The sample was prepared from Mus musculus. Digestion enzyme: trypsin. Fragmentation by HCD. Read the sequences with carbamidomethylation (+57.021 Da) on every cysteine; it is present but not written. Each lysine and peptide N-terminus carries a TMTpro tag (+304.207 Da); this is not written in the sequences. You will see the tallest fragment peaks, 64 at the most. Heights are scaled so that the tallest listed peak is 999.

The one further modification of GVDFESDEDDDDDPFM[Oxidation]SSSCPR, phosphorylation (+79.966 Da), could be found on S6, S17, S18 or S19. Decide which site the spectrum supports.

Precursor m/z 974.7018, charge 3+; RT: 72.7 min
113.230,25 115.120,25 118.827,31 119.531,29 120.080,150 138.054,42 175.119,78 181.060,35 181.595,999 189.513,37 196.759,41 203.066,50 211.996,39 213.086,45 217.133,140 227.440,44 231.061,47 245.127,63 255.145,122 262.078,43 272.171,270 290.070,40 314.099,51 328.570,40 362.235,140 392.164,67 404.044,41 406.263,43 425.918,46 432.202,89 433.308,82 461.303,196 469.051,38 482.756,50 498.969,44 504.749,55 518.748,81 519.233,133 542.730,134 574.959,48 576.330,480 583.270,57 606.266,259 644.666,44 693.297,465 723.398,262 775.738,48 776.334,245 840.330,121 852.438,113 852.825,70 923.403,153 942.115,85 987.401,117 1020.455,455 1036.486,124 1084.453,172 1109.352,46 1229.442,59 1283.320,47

The modification is placed on S6, which gives GVDFES[Phospho]DEDDDDDPFM[Oxidation]SSSCPR. Agreement with y9²⁺ at 542.730, y6 at 693.297 and y9 at 1084.453 is found for S6 but not for S17. There is a fit between y5 at 606.266, y6 at 693.297 and y9 at 1084.453 and S6, and none between y5 at 606.266, y6 at 693.297 and y9 at 1084.453 and S18. S6, not S19, is consistent with y5 at 606.266, y6 at 693.297 and y9 at 1084.453.

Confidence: 0.99
Matched peaks: 120.080: imm. F | 175.119: y1 | 203.066: int DD-CO | 213.086: int DP | 217.133: int PF-CO | 231.061: int DD | 245.127: int PF | 255.145: y2-NH3 | 272.171: y2 | 362.235: b1 | 392.164: int PFM[Oxidation] | 432.202: y3 | 433.308: a2 | 461.303: b2 | 519.233: y4 | 542.730: y9²⁺ | 576.330: b3 | 606.266: y5 | 693.297: y6 | 723.398: b4 | 776.334: y7-CH4SO | 840.330: y7 | 852.438: b5 | 923.403: y8-CH4SO | 987.401: y8 | 1020.455: y9-CH4SO | 1036.486: b7-H3PO4 | 1084.453: y9